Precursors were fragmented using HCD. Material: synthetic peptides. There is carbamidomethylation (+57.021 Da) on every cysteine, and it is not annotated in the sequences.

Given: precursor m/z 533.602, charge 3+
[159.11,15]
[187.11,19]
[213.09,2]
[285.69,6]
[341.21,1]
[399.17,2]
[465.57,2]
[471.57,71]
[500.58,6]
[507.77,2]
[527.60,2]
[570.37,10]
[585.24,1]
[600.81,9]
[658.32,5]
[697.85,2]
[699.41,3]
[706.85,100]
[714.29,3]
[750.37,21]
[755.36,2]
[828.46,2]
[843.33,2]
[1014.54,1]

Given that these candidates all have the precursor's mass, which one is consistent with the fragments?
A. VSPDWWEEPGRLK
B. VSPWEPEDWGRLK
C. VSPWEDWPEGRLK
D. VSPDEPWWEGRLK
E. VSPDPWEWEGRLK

Option A: VSPDWWEEPGRLK. Matched b and y ions per candidate: 11 for A, 4 for B, 5 for C, 5 for D and 5 for E.

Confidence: secure, 99%
Peak annotations: 159.11 (a2), 187.11 (b2), 213.09 (internal-PD), 285.69 (y5 2+), 341.21 (y6-H2O 2+), 399.17 (internal-PDW), 471.57 (y11 3+), 500.58 (y12 3+), 507.77 (y8 2+), 527.60 (precursor-H2O 3+), 570.37 (y5), 585.24 (internal-PDWW), 600.81 (y9 2+), 658.32 (y10 2+), 697.85 (y11-H2O 2+), 699.41 (y6), 706.85 (y11 2+), 714.29 (internal-PDWWE), 750.37 (y12 2+), 828.46 (y7), 843.33 (internal-PDWWEE), 1014.54 (y8)